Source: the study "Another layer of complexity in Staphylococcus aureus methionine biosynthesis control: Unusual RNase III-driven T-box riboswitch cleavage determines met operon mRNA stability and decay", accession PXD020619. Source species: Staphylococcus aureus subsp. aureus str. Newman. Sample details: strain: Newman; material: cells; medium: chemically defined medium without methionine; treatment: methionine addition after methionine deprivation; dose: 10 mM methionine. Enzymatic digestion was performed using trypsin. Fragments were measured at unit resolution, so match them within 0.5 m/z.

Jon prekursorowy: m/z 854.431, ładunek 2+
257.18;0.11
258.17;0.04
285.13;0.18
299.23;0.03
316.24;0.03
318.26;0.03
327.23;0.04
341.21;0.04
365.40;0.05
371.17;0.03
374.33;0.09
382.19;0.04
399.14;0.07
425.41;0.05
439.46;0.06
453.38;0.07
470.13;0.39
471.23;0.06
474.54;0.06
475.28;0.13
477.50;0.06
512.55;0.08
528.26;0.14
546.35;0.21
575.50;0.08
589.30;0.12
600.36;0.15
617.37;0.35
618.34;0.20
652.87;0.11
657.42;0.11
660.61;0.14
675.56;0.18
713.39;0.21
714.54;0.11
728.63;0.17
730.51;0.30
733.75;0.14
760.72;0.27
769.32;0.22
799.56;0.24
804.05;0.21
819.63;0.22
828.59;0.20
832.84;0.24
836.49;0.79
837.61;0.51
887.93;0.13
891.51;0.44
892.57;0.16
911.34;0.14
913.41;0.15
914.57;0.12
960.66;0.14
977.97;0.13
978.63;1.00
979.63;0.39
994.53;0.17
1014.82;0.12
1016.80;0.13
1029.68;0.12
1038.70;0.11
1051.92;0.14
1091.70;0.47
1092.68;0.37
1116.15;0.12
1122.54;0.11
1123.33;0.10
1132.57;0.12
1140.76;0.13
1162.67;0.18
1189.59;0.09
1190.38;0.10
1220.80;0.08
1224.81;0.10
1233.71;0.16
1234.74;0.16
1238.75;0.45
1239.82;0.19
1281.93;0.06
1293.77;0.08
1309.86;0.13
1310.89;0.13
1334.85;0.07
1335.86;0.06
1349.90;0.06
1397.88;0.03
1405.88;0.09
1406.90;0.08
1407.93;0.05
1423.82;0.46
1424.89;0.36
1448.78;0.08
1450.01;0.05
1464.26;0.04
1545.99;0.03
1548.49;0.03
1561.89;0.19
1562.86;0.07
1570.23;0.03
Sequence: [Carbamidomethyl]-NINAFLSSEEATNLK
Confidence: 85%
Could also be: another sequence or form (confidence 15%)
Calculated monoisotopic mass: 1706.8475 Da
Matched intensity: 48%
Neutral mass: 1706.847 Da
Residues whose order the peaks leave open: N1-I2, S8-E9
Peaks accounted for: {"257.18": "a2", "285.13": "b2", "371.17": "a3", "374.33": "y3", "382.19": "b3-NH3", "453.38": "b4-NH3", "475.28": "y4", "546.35": "y5 or y10++", "600.36": "b5-NH3", "617.37": "b5", "657.42": "y6-H2O", "675.56": "y6", "713.39": "b6-NH3", "714.54": "b6-NH3 iso1", "730.51": "b6", "799.56": "b7-H2O", "891.51": "y8", "892.57": "y8 iso1", "978.63": "y9", "979.63": "y9 iso1", "1091.70": "y10", "1092.68": "y10 iso1", "1162.67": "b10", "1233.71": "b11", "1238.75": "y11", "1239.82": "y11 iso1", "1309.86": "y12", "1334.85": "b12", "1335.86": "b12 iso1", "1423.82": "y13", "1424.89": "y13 iso1", "1448.78": "b13", "1561.89": "b14", "1562.86": "b14 iso1"}